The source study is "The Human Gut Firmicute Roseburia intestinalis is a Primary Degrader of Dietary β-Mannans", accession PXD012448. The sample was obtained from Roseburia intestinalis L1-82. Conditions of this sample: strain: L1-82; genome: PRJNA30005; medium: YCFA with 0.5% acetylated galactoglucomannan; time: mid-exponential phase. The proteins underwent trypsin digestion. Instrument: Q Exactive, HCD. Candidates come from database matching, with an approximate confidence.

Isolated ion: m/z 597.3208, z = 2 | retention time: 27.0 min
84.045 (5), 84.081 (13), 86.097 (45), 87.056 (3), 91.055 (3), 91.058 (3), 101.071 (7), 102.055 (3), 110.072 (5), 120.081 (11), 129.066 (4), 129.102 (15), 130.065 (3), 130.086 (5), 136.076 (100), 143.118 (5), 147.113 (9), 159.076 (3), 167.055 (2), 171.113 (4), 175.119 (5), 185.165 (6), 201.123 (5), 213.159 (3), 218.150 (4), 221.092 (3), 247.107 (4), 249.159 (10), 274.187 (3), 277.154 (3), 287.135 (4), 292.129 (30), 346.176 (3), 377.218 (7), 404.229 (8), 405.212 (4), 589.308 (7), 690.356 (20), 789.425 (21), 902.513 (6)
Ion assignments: 84.045 = Imm-Q-NH3 | 84.081 = Imm-K-NH3 | 86.097 = Imm-L/I | 101.071 = a2 | 129.066 = b2 | 129.102 = y1-H2O | 130.086 = y1-NH3 | 136.076 = Imm-Y | 147.113 = y1 | 159.076 = int TG | 185.165 = int IV-CO | 201.123 = y2-NH3 | 213.159 = int IV | 218.150 = y2 | 221.092 = int GY | 249.159 = int YI-CO | 277.154 = int YI | 287.135 = int TGQ | 292.129 = b3 | 377.218 = a4 | 404.229 = y3 | 405.212 = b4 | 589.308 = y5 | 690.356 = y6 | 789.425 = y7 | 902.513 = y8
Rank 1: AGYIVTGQWAK (secure, 99%)
Molecular formula: C56H84N14O15
Calculated monoisotopic mass: 1192.6241 Da
Matched intensity: 85%
Backbone bonds with an ion: 8 of 10
From protein: Phosphoserine aminotransferase (serC, C7GAG2)
Location: 93-103
Protein's organism: Roseburia intestinalis
Order not shown by the fragments: A1-G2, G7-Q8